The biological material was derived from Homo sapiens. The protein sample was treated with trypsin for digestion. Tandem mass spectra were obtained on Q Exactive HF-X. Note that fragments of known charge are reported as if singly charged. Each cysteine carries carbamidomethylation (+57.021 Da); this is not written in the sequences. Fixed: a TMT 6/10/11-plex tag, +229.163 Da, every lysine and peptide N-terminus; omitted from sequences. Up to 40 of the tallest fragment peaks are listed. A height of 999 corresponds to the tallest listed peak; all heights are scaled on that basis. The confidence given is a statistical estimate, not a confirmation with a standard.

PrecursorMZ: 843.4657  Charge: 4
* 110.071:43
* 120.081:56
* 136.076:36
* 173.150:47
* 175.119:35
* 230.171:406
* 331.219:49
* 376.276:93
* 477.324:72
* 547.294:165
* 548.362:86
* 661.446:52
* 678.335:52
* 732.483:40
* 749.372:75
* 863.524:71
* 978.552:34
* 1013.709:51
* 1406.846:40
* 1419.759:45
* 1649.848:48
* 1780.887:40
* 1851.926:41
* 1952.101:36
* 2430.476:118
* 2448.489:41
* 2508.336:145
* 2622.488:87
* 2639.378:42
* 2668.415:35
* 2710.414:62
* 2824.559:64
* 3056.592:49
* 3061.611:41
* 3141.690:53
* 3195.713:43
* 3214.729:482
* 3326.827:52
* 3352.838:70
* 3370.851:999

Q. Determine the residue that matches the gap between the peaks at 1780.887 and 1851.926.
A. Peak-to-peak difference 71.039; matches alanine (A), residue mass 71.037.

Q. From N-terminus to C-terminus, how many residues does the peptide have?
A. 23 amino acid residues.

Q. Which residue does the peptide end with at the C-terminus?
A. Lysine, K.

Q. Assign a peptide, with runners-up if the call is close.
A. TTDMAPSKETEMALAKDMALATK, very strong, 99%

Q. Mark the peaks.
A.
precursor: 3370.851
whole tag: 230.171
b3: 547.294
b17: 2508.336
y1: 376.276
y18: 2622.488
y3: 548.362
b5: 749.372
y2: 477.324
y6: 863.524
y20: 2824.559
b19: 2710.414
y4: 661.446
b4: 678.335
b1: 331.219
b11: 1649.848
b9: 1419.759
b18: 2639.378
b13: 1851.926
y9: 1406.846
b12: 1780.887
y5: 732.483
y14: 1952.101
y7: 978.552

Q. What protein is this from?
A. Microtubule-associated protein 4 (MAP4, P27816), residues 247 to 269.

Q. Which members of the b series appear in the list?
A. b1, b3, b4, b5, b9, b11, b12, b13, b17, b18 and b19.

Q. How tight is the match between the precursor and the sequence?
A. The calculated m/z is 843.4665, so the error is -1.0 ppm.